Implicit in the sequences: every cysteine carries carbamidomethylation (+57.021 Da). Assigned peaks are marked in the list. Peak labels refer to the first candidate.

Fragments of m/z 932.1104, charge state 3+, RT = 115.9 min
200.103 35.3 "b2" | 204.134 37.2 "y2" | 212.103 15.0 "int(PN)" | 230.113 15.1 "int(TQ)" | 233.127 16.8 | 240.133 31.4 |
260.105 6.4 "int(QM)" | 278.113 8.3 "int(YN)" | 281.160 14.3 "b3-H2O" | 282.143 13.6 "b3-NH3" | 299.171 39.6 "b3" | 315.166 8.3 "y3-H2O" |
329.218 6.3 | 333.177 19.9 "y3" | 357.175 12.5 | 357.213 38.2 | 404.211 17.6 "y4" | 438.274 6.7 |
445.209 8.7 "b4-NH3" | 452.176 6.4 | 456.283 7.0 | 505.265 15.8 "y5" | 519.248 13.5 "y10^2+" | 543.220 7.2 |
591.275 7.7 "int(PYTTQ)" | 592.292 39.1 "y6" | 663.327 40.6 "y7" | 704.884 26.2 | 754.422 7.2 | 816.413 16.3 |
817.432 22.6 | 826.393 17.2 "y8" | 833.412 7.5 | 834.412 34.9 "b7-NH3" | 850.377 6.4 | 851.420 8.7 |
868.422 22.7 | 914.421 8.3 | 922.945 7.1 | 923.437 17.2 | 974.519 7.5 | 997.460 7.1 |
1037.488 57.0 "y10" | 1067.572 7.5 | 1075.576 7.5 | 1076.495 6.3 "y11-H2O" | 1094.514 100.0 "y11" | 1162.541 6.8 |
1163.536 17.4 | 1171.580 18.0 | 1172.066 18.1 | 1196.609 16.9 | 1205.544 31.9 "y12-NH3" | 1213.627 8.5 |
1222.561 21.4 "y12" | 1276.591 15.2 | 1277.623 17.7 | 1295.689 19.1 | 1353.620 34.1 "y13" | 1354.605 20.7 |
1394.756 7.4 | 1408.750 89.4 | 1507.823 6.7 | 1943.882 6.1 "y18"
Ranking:
1) QAVYNKFPYTTQMQGPNYASTAEGK	99%
Molecular formula: C124H184N32O40S
Calculated monoisotopic mass: 2793.3068 Da
Precursor mass error: +0.9 ppm
Matched intensity: 54%
Bonds covered: 14 of 24
Measured neutral mass: 2793.309 Da
Termini: one end was not made by the enzyme
Order not shown by the fragments: Q1-A2, Y4-F7, P8-Q12, P16-N17, G24-K25

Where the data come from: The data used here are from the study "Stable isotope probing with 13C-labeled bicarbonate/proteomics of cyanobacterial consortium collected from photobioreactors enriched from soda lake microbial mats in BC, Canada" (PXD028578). Sample details: organism: cyanobacterial consortium (Candidatus Phormidium alkaliphilum with heterotrophic bacteria); material: cell pellet; treatment: 13C-bicarbonate (2% 13C); setting: stirred photobioreactor, 16:8 h light:dark. The peptides result from digestion with trypsin. Instrument: Q Exactive; fragmentation: HCD.